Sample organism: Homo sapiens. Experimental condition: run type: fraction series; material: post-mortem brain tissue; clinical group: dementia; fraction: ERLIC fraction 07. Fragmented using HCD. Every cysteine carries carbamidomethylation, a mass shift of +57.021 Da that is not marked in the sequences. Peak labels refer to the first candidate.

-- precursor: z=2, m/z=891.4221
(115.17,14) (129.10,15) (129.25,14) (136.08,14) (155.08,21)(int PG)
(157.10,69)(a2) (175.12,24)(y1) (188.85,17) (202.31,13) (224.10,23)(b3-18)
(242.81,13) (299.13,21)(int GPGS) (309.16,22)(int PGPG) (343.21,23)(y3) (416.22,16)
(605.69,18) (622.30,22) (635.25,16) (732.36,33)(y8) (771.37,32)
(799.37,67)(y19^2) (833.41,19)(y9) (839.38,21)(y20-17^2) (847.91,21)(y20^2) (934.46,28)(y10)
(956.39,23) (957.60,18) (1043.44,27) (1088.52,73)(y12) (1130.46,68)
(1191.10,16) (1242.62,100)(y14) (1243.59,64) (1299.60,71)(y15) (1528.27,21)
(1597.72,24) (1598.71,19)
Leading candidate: SPGPGSGPGPGTTSGASSPAR, 99%
Elemental formula: C72H116N24O29
Monoisotopic mass: 1780.8340 Da
Share of listed intensity explained: 57%
Taxon: Homo sapiens
Residues whose order the peaks leave open: G3-S6, P8-G9, P10-G11, S14-S18, P19-A20